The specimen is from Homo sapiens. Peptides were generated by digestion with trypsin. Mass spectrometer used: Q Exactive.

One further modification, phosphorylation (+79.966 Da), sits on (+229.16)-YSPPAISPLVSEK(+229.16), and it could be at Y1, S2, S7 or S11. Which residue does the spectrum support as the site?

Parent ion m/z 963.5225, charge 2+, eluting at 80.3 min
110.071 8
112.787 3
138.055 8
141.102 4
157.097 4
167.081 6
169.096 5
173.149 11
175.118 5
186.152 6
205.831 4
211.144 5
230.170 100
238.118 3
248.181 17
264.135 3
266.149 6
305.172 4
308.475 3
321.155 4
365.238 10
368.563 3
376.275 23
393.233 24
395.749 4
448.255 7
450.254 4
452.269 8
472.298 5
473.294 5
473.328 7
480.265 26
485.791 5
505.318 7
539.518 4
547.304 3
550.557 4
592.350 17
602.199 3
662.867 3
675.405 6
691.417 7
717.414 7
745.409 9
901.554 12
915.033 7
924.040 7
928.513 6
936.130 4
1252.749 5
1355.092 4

S7 is the modified position, so the peptide reads (+229.16)-YSPPAIS(+79.97)PLVSEK(+229.16). Evidence: y3 at 592.350, y4 at 691.417 and y6 at 901.554. Fits S7. Does not fit S11. Placement on S7 fits b2 at 480.265 and b5 at 745.409; placement on S2 does not. Fits S7, not Y1: b1 at 393.233, b2 at 480.265 and b5 at 745.409.

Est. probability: 0.99
Peak annotations:
230.170 tag ion
266.149 internal-PPA
365.238 a1
376.275 y1
393.233 b1
452.269 a2
480.265 b2
485.791 y7-H3PO4²⁺
505.318 y2
592.350 y3
691.417 y4
717.414 a5
745.409 b5
901.554 y6